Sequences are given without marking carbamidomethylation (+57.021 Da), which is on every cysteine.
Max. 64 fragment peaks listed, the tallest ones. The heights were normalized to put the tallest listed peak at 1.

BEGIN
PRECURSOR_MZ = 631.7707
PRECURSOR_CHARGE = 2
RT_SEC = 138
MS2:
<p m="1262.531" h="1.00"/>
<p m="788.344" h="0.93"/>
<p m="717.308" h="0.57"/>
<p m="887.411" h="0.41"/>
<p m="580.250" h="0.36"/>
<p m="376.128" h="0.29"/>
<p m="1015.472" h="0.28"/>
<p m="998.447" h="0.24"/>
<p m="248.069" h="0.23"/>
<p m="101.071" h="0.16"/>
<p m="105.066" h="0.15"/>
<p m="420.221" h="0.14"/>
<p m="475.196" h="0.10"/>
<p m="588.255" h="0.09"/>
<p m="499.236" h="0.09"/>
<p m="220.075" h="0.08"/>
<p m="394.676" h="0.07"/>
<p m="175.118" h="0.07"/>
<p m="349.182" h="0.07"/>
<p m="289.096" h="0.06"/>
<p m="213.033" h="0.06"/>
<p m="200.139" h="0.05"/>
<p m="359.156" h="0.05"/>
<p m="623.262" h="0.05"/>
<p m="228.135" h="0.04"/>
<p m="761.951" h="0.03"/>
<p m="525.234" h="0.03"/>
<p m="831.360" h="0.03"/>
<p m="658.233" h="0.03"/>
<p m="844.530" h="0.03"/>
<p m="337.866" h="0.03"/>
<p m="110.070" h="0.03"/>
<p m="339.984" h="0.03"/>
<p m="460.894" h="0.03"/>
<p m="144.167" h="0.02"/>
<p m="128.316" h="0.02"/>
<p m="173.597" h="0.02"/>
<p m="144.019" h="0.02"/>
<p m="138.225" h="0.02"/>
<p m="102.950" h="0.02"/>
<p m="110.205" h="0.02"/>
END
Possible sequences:
#1 SCQVAHCASSR	99%
Elemental formula: C47H79N19O18S2 | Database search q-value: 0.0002 | Observed mass: 1261.527 Da | Order not shown by the fragments: none
Explained peaks:
175.118  y(1)
349.182  y(3)
420.221  y(4)
580.250  y(5)
717.308  y(6)
359.156  y(6)²⁺
788.344  y(7)
394.676  y(7)²⁺
887.411  y(8)
1015.472  y(9)
588.255  y(10)²⁺
248.069  b(2)
376.128  b(3)
475.196  b(4)
998.447  y(9)-NH3
499.236  y(9)-H2O²⁺
220.075  a(2)
623.262  parent-NH3²⁺
1262.531  parent
200.139  internal QV-CO
228.135  internal QV
289.096  internal CQ
101.071  imm(Q)
110.070  imm(H)

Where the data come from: The study provides deep-scale proteomes of cell lines used in SARS-CoV-2 research (Calu-3, Caco-2, ACE2-transfected A549 and Vero E6) and follows proteome changes in Vero E6 cells on viral infection. It also builds spectral libraries for DIA and PRM assays of SARS-CoV-2 proteins. The proteins underwent trypsin digestion. What were the spectra measured on? Orbitrap Fusion Lumos.